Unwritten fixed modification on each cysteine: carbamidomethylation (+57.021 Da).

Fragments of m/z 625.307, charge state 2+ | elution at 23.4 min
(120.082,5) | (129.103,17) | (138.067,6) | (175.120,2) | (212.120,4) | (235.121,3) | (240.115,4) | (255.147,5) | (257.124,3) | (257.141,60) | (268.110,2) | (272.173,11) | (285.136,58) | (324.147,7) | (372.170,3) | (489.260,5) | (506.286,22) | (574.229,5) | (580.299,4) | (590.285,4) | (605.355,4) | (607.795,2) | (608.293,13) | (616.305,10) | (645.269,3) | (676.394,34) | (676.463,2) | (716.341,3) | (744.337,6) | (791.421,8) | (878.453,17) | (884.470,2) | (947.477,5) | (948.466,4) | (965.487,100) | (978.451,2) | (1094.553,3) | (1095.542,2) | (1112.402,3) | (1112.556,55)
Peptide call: HFSSDAVPHPR (0.99)
Mods: none; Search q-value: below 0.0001; Measured neutral mass: 1248.599 Da
Fragment matches: [(175.120, "y1"), (272.173, "y2"), (506.286, "y4"), (605.355, "y5"), (676.394, "y6"), (791.421, "y7"), (878.453, "y8"), (965.487, "y9"), (1112.556, "y10"), (285.136, "b2"), (372.170, "b3"), (574.229, "b5"), (645.269, "b6"), (744.337, "b7"), (978.451, "b9"), (255.147, "y2-NH3"), (489.260, "y4-NH3"), (947.477, "y9-H2O"), (948.466, "y9-NH3"), (1094.553, "y10-H2O"), (257.141, "a2"), (716.341, "a7"), (616.305, "parent-H2O++"), (235.121, "PH internal"), (120.082, "immonium F")]

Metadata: Proteins were digested with trypsin. Fragmentation by HCD; spectra measured on Orbitrap Exploris 480.